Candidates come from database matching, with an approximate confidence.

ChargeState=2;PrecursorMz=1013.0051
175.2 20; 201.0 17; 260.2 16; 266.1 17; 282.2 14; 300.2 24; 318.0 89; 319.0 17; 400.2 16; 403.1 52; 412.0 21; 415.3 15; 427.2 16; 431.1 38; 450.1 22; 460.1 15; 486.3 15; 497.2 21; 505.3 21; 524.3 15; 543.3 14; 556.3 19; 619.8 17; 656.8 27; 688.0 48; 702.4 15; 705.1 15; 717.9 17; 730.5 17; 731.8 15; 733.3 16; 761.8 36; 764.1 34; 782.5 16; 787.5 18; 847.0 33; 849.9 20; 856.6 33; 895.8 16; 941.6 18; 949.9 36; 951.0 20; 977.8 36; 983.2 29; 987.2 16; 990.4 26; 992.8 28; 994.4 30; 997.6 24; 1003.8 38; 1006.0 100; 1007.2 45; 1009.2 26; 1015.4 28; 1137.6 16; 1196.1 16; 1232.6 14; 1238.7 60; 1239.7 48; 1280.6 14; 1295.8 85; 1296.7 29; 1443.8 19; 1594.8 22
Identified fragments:
mz,ion
260.2,y2
505.3,y5
856.6,y8
1238.7,y12
619.8,y12^2+
1295.8,y13
705.1,y14^2+
1594.8,y16
318.0,b3
431.1,b4
730.5,b7
787.5,b8
941.6,b10
782.5,y7-NH3
300.2,b3-H2O
175.2,a2
460.1,a5
702.4,a7
1003.8,prec-H2O^2+
1239.7,y12 isotope
1296.7,y13 isotope
Putative peptide: MADIGELGPGEVGFFTGSIK - 90%
Error: +1.6 ppm | Share of listed intensity explained: 38% | Bonds covered: 9 of 19 | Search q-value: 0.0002 | From protein: Elongation factor 4 (lepA, B7KR78) | Organism: Methylorubrum extorquens | Stretches of unproven order: M1-D3, G5-E6, P9-G10, E11-V12, G13-F15, T16-S18, I19-K20

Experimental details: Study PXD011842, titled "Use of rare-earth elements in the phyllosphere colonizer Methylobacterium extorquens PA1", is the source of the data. The sample was sourced from Methylorubrum extorquens PA1. Sample conditions: strain: PA1; material: bacterial cells; setting: in planta (Arabidopsis thaliana phyllosphere). The enzyme used for digestion was trypsin. Run on Orbitrap Fusion, fragmented with HCD. Fragment masses are of low resolution, good to about 0.5 m/z.